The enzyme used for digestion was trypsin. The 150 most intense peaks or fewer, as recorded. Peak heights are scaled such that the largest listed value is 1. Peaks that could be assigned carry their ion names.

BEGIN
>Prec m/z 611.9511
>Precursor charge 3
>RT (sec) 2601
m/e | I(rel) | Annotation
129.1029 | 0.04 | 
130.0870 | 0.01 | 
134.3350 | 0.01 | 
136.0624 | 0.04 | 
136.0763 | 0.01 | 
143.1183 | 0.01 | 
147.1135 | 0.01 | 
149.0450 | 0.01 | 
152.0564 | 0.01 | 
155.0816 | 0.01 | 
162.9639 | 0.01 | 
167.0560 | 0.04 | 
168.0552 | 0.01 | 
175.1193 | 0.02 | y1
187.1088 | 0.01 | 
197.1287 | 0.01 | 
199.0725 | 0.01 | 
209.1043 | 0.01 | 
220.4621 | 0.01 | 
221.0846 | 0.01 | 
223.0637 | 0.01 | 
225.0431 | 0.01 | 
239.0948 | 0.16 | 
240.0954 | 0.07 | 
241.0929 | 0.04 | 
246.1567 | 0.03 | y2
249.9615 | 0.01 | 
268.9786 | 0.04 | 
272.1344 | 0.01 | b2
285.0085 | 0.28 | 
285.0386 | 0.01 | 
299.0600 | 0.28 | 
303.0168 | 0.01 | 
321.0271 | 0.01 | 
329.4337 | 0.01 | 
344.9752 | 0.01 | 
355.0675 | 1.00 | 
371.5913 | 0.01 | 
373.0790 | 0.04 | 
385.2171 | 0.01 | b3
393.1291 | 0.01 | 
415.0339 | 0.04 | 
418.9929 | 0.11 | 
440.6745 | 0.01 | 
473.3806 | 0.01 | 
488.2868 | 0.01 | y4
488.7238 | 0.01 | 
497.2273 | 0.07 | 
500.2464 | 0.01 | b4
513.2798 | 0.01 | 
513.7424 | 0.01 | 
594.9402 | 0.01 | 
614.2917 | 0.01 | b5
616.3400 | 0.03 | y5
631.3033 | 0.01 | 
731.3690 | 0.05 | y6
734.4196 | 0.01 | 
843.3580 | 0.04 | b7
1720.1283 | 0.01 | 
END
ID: DRLDNNDM[Oxidation]IDQLEAR
Reliability: fairly high, 90%
Theoretical neutral mass: 1832.8323 Da; Precursor error: -0.4 ppm; Intensity explained: 8%; Bonds covered: 10 of 14; Neutral mass: 1832.831 Da; Order not shown by the fragments: D1-R2, N6-D7, M8-I9, L12-E13